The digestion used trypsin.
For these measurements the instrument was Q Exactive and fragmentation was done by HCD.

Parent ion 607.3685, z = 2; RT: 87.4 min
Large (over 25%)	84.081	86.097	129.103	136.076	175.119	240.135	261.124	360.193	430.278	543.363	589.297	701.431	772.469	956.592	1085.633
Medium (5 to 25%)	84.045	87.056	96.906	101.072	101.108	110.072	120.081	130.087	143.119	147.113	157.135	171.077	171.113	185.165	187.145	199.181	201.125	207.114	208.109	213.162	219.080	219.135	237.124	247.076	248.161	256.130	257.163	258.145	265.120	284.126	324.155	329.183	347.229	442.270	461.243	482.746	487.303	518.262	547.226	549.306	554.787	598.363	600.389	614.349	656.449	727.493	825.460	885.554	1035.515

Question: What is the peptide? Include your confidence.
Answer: KEALATLVVNR
Assignment confidence: firm, 99%

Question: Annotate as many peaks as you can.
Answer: 84.081 K-NH3 immonium; 86.097 L/I immonium; 772.469 y7+; 956.592 y9+; 175.119 y1+; 240.135 b2-H2O+; 701.431 y6+; 1085.633 y10+; 885.554 y8+; 600.389 y5+; 84.045 E-H2O immonium; 258.145 b2+; 487.303 y4+; 101.108 a1+; 87.056 N immonium; 614.349 b6+; 329.183 b3+; 442.270 b4+; 598.363 p-H2O++

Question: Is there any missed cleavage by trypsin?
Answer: Missed sites: 1, after K1.